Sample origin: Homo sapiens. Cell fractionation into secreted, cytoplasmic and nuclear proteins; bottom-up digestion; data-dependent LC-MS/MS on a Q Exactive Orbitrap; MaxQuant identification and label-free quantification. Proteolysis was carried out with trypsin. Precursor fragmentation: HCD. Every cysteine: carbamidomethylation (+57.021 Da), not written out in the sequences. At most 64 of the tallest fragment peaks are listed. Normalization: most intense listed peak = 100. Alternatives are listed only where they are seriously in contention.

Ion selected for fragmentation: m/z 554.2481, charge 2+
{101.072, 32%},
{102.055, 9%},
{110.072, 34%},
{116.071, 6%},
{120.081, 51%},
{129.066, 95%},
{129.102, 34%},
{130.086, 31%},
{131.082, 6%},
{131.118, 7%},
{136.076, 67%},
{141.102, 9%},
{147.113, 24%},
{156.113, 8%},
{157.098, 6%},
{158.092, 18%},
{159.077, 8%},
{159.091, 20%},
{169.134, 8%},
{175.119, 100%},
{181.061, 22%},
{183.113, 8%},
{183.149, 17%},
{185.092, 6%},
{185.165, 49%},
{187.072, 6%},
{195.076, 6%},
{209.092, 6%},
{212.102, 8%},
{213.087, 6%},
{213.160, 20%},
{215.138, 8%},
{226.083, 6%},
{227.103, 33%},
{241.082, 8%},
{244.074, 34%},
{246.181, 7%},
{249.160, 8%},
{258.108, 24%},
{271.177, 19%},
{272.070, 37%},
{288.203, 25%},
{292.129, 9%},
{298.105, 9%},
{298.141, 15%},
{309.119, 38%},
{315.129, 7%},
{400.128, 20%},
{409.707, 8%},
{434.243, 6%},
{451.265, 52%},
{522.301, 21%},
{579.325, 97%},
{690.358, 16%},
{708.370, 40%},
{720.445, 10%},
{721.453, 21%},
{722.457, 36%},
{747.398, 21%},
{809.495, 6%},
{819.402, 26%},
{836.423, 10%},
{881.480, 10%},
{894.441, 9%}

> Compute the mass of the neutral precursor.
The value is 1106.482 Da, the product of (m/z − 1.00728) and 2.

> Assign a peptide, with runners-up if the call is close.
[Gln->pyro-Glu]-QCQEGAYLR (confidence 99%)

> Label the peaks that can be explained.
{"175.119": "y1 +R", "288.203": "y2 +L", "451.265": "y3 +Y", "522.301": "y4 +A", "579.325": "y5 +G", "708.370": "y6 +E", "836.423": "y7 +Q", "272.070": "b2 +[Gln->pyro-Glu]-QC", "400.128": "b3 +Q", "158.092": "y1-17", "271.177": "y2-17", "434.243": "y3-17", "690.358": "y6-18", "819.402": "y7-17", "409.707": "y7-18(2+)", "244.074": "a2", "129.066": "internal-GA", "159.077": "internal-EG-28", "187.072": "internal-EG", "258.108": "internal-QE", "292.129": "internal-GAY", "315.129": "internal-QEG", "101.072": "Q immonium", "102.055": "E immonium", "136.076": "Y immonium"}

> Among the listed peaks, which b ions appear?
b2 and b3.

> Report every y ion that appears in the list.
y1, y2, y3, y4, y5, y6 and y7.